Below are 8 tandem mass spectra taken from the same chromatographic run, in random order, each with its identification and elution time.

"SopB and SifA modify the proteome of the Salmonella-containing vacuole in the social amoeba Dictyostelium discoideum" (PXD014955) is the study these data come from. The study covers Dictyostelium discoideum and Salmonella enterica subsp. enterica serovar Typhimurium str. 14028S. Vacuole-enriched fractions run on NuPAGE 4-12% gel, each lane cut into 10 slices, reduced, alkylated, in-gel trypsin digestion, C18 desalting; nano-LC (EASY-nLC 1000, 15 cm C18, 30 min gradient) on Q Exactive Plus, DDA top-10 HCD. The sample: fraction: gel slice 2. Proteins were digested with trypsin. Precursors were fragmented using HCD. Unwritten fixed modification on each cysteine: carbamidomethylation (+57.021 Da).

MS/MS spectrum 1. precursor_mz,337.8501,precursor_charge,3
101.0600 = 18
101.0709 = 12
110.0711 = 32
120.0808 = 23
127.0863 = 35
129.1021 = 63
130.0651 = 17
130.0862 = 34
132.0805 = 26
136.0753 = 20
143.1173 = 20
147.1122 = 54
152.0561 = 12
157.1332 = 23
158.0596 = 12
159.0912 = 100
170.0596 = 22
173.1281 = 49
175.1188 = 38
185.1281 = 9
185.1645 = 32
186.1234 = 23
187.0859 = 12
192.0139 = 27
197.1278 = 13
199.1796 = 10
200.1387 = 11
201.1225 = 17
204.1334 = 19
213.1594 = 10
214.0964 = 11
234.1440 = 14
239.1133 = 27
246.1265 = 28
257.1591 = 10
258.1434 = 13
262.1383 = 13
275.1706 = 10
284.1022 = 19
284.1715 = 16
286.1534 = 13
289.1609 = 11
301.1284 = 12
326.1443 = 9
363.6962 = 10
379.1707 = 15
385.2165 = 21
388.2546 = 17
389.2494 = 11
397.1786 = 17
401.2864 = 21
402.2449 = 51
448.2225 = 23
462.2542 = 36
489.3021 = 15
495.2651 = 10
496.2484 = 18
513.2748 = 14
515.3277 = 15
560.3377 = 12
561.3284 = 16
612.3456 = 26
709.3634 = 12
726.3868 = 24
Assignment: VWNVQTHK, 0.99
Peaks accounted for: 101.07 [Imm-Q] | 110.07 [Imm-H] | 129.10 [y1-H2O] | 130.09 [y1-NH3] | 147.11 [y1] | 159.09 [Imm-W] | 284.17 [y2] | 286.15 [b2] | 363.70 [y6²⁺] | 385.22 [y3] | 448.22 [y7-NH3²⁺] | 495.27 [y4-H2O] | 496.25 [y4-NH3] | 513.27 [y4] | 612.35 [y5] | 709.36 [y6-NH3] | 726.39 [y6]
Eluted at 6.0 min

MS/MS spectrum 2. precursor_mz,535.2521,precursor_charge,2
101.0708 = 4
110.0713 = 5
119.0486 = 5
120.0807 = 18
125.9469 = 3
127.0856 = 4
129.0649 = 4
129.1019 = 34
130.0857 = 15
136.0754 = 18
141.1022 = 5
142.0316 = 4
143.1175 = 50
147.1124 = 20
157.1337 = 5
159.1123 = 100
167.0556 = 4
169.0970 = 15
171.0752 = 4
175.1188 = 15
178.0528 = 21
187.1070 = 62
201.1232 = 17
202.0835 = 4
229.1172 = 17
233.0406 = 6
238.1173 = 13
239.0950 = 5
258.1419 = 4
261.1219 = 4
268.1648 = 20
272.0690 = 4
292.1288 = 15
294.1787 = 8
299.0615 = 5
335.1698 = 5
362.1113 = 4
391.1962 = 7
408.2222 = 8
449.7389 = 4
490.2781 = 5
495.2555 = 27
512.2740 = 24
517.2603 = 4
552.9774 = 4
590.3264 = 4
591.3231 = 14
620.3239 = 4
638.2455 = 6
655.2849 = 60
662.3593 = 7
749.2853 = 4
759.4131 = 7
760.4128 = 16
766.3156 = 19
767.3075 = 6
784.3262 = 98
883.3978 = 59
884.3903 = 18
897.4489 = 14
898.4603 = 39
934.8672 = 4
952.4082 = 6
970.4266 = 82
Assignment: VSVECSNFK, 0.99
Peaks accounted for: 120.08 [Imm-F] | 129.10 [y1-H2O] | 130.09 [y1-NH3] | 147.11 [y1] | 159.11 [a2] | 169.10 [b2-H2O] | 187.11 [b2] | 201.12 [int(VE-CO)] | 202.08 [int(SN)] | 229.12 [int(VE)] | 268.16 [b3-H2O] | 294.18 [y2] | 362.11 [int(CSN)] | 391.20 [y3-NH3] | 408.22 [y3] | 495.26 [y4] | 655.28 [y5] | 766.32 [y6-H2O] | 767.31 [y6-NH3] | 784.33 [y6] | 883.40 [y7] | 952.41 [y8-H2O] | 970.43 [y8]
Eluted at 7.4 min

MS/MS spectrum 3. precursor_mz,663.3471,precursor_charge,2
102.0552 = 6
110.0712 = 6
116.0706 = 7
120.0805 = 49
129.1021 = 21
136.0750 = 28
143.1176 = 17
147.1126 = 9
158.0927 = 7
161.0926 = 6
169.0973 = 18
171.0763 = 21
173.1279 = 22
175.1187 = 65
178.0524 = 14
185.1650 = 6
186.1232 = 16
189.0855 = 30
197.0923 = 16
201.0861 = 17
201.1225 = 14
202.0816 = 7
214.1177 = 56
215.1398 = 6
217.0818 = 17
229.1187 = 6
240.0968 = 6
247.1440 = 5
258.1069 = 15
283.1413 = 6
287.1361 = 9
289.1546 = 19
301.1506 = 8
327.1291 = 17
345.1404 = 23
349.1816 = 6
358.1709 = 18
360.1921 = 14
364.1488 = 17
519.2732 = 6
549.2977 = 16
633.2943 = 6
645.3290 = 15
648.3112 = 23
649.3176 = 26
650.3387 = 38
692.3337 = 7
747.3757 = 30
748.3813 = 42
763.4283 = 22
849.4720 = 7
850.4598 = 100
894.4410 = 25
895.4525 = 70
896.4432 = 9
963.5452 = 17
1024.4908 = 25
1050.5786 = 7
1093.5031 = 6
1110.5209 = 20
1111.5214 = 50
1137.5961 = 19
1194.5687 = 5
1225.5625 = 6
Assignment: STSSISLTSLSSR, 0.99
Peaks accounted for: 158.09 [y1-NH3] | 161.09 [a2] | 171.08 [b2-H2O] | 175.12 [y1] | 189.09 [b2] | 258.11 [b3-H2O] | 345.14 [b4-H2O] | 349.18 [y3] | 549.30 [y5] | 650.34 [y6] | 763.43 [y7] | 850.46 [y8] | 963.55 [y9] | 1050.58 [y10] | 1137.60 [y11]
Eluted at 12.2 min

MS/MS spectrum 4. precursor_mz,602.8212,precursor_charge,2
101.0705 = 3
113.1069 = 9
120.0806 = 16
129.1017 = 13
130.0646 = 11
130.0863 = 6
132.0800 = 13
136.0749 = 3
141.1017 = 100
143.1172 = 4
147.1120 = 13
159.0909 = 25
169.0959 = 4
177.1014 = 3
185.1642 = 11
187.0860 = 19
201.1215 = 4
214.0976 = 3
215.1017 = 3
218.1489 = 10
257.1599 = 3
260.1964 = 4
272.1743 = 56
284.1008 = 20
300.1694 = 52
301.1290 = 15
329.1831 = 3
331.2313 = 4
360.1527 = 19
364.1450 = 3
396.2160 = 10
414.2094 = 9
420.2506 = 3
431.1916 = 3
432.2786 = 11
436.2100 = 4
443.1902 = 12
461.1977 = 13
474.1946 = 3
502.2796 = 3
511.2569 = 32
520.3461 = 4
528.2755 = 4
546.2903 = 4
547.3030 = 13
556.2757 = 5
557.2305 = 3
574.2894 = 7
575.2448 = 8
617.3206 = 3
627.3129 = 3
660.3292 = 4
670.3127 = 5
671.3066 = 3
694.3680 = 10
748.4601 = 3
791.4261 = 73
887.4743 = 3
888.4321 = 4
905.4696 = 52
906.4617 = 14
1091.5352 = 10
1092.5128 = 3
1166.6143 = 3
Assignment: IWNPFDTIAK, 0.99
Peaks accounted for: 120.08 [Imm-F] | 129.10 [y1-H2O] | 130.09 [y1-NH3] | 147.11 [y1] | 159.09 [Imm-W] | 201.12 [y2-NH3] | 218.15 [y2] | 272.17 [a2] | 300.17 [b2] | 301.13 [int(WN)] | 331.23 [y3] | 360.15 [int(PFD)] | 364.15 [int(FDT)] | 396.22 [y7²⁺] | 414.21 [b3] | 432.28 [y4] | 461.20 [int(PFDT)] | 474.19 [int(NPFD)] | 511.26 [b4] | 547.30 [y5] | 694.37 [y6] | 791.43 [y7] | 888.43 [y8-NH3] | 905.47 [y8] | 1091.54 [y9]
Eluted at 18.8 min

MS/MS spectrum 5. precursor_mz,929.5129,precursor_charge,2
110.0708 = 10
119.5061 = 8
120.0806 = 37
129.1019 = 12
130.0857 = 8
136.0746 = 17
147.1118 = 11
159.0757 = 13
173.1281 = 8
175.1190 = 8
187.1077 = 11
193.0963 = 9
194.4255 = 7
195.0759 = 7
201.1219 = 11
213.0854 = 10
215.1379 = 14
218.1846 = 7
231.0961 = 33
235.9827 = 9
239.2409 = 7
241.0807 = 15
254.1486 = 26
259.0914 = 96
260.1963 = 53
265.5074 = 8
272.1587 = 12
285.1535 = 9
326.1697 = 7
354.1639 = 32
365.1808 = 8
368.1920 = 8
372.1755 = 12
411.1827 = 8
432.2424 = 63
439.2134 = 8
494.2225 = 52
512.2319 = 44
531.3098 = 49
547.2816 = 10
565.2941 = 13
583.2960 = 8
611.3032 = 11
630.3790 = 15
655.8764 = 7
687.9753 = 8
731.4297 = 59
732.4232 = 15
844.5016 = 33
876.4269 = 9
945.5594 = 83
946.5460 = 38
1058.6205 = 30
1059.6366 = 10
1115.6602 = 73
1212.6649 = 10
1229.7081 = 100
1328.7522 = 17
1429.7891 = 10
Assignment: EELGTVNGLTITVVGDLK, 0.99
Peaks accounted for: 129.10 [y1-H2O] | 130.09 [y1-NH3] | 147.11 [y1] | 159.08 [int(GT)] | 173.13 [int(TV-CO)] | 201.12 [int(TV)] | 215.14 [int(LT)] | 231.10 [a2] | 241.08 [b2-H2O] | 254.15 [int(LGT-H2O)] | 259.09 [b2] | 260.20 [y2] | 272.16 [int(LGT)] | 285.15 [int(NGL)] | 354.16 [b3-H2O] | 372.18 [b3] | 411.18 [b4-H2O] | 432.24 [y4] | 512.23 [b5-H2O] | 531.31 [y5] | 611.30 [b6-H2O] | 630.38 [y6] | 655.88 [y13-H2O²⁺] | 731.43 [y7] | 844.50 [y8] | 945.56 [y9] | 1115.66 [y11] | 1212.66 [y12-NH3] | 1229.71 [y12] | 1328.75 [y13]
Eluted at 19.8 min

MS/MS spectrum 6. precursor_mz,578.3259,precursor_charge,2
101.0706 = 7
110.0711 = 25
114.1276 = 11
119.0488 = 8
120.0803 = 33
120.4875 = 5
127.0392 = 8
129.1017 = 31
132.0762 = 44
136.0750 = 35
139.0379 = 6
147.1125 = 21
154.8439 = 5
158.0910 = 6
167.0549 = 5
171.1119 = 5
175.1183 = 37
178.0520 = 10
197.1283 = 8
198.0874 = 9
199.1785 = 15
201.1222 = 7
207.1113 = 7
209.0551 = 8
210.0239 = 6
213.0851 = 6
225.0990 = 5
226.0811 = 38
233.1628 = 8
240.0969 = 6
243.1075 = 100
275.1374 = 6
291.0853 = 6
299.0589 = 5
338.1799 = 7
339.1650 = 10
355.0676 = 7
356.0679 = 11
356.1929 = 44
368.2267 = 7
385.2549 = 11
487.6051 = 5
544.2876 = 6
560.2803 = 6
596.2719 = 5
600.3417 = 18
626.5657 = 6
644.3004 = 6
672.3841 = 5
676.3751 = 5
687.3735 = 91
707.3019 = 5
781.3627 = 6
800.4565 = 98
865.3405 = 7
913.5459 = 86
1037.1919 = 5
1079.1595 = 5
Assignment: NQLISSQPLR, 0.99
Peaks accounted for: 101.07 [Imm-Q] | 158.09 [y1-NH3] | 175.12 [y1] | 201.12 [int(IS)] | 225.10 [b2-H2O] | 226.08 [b2-NH3] | 243.11 [b2] | 338.18 [b3-H2O] | 339.17 [b3-NH3] | 356.19 [b3] | 368.23 [y3-NH3] | 385.25 [y3] | 600.34 [y5] | 687.37 [y6] | 800.46 [y7] | 913.55 [y8]
Eluted at 10.4 min

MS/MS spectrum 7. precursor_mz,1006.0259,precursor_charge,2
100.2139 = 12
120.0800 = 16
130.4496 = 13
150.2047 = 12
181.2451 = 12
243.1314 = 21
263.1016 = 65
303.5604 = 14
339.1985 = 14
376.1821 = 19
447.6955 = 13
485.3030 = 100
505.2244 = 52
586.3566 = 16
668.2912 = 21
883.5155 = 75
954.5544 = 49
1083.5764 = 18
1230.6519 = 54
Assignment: DFLEYLFEAPLSTPIQK, 0.99
Peaks accounted for: 120.08 [Imm-F] | 243.13 [int(LE)] | 263.10 [b2] | 339.20 [int(PIQ)] | 376.18 [b3] | 485.30 [y4] | 505.22 [b4] | 586.36 [y5] | 668.29 [b5] | 883.52 [y8] | 954.55 [y9] | 1083.58 [y10] | 1230.65 [y11]
Eluted at 26.6 min

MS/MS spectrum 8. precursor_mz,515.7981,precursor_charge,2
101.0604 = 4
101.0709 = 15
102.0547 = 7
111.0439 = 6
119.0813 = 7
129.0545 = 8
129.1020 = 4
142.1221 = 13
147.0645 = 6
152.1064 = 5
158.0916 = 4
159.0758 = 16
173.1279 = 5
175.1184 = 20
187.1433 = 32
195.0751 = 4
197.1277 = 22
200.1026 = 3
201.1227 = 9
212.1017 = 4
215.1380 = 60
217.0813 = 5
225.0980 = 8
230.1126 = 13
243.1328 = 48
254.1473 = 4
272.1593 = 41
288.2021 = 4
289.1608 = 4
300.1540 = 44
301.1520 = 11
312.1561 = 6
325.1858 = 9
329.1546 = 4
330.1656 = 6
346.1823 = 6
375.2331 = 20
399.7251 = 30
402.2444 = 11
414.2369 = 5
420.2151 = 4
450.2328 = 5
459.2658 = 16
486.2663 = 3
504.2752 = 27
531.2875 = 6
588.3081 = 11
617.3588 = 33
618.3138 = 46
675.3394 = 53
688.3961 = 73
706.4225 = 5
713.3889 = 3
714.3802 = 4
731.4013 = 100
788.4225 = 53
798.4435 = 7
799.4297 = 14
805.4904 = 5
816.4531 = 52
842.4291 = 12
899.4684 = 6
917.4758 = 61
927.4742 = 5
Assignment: ITQALESLR, 0.99
Peaks accounted for: 101.07 [Imm-Q] | 102.05 [Imm-E] | 158.09 [y1-NH3] | 175.12 [y1] | 187.14 [a2] | 197.13 [b2-H2O] | 215.14 [b2] | 288.20 [y2] | 301.15 [int(TQA)] | 312.16 [int(LES-H2O)] | 325.19 [b3-H2O] | 330.17 [int(LES)] | 375.23 [y3] | 399.73 [y7-H2O²⁺] | 414.24 [b4] | 486.27 [y4-H2O] | 504.28 [y4] | 617.36 [y5] | 688.40 [y6] | 798.44 [y7-H2O] | 799.43 [y7-NH3] | 816.45 [y7]
Eluted at 10.6 min